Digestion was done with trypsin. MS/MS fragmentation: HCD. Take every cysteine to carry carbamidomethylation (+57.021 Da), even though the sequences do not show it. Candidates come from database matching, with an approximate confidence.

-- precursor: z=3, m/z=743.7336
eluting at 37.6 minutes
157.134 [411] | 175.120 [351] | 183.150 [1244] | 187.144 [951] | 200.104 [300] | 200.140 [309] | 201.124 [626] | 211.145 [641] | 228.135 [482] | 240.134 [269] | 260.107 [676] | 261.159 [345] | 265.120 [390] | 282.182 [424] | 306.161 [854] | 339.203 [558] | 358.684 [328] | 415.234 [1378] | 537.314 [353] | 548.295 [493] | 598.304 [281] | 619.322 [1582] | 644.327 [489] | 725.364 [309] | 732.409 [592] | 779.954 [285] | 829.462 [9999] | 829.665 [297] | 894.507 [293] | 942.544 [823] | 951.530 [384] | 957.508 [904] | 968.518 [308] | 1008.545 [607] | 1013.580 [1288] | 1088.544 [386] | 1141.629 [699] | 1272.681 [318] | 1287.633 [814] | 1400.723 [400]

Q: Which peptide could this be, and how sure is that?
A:
* YEKPTPIQMQAIPIALEMR (99%)

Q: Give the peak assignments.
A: 175.12 y1; 306.16 y2; 548.30 y4; 619.32 y5; 732.41 y6; 942.54 y8; 1013.58 y9; 1141.63 y10; 1272.68 y11; 358.68 b6 2+; 829.46 b7; 415.23 b7 2+; 957.51 b8; 1088.54 b9; 1287.63 b11; 644.33 b11 2+; 1400.72 b12; 265.12 a2; 183.15 internal PI-CO; 200.10 internal QA; 211.15 internal PI; 260.11 internal QM; 282.18 internal AIP; 339.20 internal PIQ; 598.30 internal PIQMQ